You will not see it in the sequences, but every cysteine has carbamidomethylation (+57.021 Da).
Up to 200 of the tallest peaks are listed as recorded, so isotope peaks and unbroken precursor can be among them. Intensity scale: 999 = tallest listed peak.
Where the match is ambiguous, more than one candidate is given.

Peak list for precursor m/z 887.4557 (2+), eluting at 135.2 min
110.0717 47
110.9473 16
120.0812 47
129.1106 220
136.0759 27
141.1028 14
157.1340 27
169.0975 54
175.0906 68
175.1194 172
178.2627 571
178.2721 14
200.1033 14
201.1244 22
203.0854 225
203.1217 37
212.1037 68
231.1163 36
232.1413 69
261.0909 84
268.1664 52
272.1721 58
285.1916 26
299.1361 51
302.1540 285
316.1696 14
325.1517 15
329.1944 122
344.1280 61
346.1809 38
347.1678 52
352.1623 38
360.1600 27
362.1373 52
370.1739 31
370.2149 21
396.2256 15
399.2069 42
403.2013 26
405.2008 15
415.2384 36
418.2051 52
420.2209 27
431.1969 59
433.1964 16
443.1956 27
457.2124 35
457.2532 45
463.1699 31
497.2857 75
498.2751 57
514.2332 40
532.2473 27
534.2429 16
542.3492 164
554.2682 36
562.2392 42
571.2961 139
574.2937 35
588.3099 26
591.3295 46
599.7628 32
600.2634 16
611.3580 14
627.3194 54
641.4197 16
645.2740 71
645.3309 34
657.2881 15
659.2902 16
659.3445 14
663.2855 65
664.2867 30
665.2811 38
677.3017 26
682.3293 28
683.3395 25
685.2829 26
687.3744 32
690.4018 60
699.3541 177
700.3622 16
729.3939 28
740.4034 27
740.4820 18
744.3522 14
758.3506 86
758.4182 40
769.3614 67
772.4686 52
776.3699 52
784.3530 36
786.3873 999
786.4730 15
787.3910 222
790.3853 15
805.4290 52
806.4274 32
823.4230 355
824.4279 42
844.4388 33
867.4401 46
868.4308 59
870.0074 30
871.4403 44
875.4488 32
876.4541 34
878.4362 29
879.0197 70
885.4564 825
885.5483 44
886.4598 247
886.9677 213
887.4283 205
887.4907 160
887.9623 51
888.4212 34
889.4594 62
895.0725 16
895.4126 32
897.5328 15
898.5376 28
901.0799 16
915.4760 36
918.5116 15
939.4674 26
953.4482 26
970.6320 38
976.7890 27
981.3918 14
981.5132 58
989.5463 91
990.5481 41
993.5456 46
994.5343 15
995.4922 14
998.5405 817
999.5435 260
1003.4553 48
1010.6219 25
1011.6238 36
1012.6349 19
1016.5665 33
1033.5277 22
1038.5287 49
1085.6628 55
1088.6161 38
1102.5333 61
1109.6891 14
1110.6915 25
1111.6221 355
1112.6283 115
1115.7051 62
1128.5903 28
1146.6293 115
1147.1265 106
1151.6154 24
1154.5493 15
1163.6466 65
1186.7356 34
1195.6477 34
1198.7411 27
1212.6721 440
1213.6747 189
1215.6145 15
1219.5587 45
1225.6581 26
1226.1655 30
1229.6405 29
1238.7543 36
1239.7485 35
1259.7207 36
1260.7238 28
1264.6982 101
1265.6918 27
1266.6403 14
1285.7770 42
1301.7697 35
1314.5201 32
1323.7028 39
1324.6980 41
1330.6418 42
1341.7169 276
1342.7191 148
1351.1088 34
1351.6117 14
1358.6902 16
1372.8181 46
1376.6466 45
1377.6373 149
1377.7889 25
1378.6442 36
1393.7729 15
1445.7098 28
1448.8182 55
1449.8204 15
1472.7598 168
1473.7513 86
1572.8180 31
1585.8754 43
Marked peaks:
m/z 786.3873: y7+
m/z 885.4564: y8+
m/z 998.5405: y9+
m/z 1212.6721: y11+
m/z 1111.6221: y10+
m/z 302.1540: b3+
m/z 1341.7169: y12+
m/z 999.5435: y9+ 13C
m/z 886.4598: y8+ 13C
m/z 203.0854: b2+
m/z 787.3910: y7+ 13C
m/z 1213.6747: y11+ 13C
m/z 699.3541: y6+
m/z 175.1194: y1+
m/z 1472.7598: y13+
m/z 1342.7191: y12+ 13C
m/z 571.2961: y5+
m/z 329.1944: y3+
m/z 1112.6283: y10+ 13C
m/z 1473.7513: y13+ 13C
m/z 261.0909: int(ME)
m/z 645.2740: b6-H2O+
m/z 175.0906: a2+
m/z 769.3614: y7-NH3+
m/z 663.2855: b6+
m/z 889.4594: b8+
m/z 344.1280: int(MET-H2O)
m/z 431.1969: int(AVME)
m/z 868.4308: y8-NH3+
m/z 272.1721: y2+
m/z 981.5132: y9-NH3+
m/z 776.3699: b7+
m/z 362.1373: int(MET)
m/z 867.4401: y8-H2O+
m/z 457.2532: y4+
m/z 871.4403: b8-H2O+
m/z 562.2392: b5+
m/z 1324.6980: y12-NH3+
m/z 1323.7028: y12-H2O+
m/z 203.1217: int(VM-CO)
m/z 554.2682: y5-NH3+
m/z 231.1163: int(VM)
m/z 1195.6477: y11-NH3+
m/z 664.2867: b6+ 13C
m/z 682.3293: y6-NH3+
m/z 1445.7098: b13+
m/z 360.1600: int(VME)
m/z 433.1964: b4+
m/z 534.2429: a5+
m/z 700.3622: y6+ 13C
m/z 405.2008: a4+
Peptide: MAVMETLLVSQNQGPR
Match probability: 0.99
Modifications: none
Calculated mass: 1772.8913 Da
Observed mass: 1772.897 Da

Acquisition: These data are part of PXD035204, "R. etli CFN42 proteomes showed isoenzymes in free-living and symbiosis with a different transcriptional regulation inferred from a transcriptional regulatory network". This sample is of Rhizobium etli CFN 42 origin. The peptides result from digestion with trypsin. Instrument and fragmentation method: LTQ, HCD.